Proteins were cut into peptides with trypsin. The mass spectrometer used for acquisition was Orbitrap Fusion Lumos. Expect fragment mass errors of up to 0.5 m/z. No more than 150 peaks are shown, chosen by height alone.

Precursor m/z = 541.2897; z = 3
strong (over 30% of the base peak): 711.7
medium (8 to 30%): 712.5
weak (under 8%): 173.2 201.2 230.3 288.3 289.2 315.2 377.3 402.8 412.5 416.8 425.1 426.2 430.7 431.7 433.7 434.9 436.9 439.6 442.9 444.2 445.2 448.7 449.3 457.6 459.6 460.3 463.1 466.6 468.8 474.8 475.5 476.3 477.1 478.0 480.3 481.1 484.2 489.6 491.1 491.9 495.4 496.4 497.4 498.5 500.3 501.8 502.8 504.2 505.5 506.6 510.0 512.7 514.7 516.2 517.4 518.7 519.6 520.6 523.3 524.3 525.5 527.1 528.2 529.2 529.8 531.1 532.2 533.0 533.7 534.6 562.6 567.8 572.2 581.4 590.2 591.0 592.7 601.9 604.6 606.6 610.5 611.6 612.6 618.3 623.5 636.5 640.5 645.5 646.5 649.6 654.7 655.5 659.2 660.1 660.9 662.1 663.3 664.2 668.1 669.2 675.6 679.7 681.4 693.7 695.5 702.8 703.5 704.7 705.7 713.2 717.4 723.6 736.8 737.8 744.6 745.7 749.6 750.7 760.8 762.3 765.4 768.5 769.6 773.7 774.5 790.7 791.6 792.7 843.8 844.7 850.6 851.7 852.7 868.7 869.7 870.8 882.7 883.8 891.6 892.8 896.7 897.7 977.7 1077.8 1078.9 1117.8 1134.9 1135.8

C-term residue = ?
R, that is, arginine.

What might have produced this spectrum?
SLNETPHVVELDLR, confident

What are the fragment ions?
288.3 y2
645.5 y5
590.2 y10++
654.7 y11++
711.7 y12++
474.8 y12+++
201.2 b2
668.1 b12++
173.2 a2
646.5 y5 iso1